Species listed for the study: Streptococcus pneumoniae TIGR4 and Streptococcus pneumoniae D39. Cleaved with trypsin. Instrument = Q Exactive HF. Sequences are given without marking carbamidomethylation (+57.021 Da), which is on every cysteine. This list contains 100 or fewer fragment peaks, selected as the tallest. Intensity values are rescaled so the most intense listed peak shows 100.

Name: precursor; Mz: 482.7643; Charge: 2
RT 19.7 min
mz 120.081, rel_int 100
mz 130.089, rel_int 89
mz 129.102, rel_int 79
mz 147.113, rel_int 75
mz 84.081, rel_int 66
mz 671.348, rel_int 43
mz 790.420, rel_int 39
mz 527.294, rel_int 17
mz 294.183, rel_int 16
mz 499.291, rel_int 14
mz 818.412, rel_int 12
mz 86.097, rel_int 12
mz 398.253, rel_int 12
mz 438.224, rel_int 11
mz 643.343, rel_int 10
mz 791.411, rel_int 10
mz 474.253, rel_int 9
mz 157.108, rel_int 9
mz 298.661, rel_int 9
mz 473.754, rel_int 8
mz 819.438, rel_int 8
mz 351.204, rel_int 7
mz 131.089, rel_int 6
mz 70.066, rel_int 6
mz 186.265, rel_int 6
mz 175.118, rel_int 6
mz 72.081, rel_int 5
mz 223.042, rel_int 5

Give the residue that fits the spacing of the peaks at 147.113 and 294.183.
The gap comes to 147.070. The residue that fits is phenylalanine (F), residue mass 147.068.

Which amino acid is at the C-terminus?
Lysine [K].

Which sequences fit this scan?
RLQESGFK
How sure: 0.99

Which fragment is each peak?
{"147.113": "y1 +K", "294.183": "y2 +F", "351.204": "y3 +G", "398.253": "b3 +RLQ", "527.294": "b4 +E", "671.348": "b6 +SG", "818.412": "b7 +F", "129.102": "y1-18", "130.089": "y1-17", "790.420": "y7-18", "298.661": "b5-18^2", "473.754": "p-18^2", "474.253": "p-17^2", "84.081": "imm K-17", "86.097": "imm L/I", "120.081": "imm F"}

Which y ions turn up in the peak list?
y1, y2 and y3.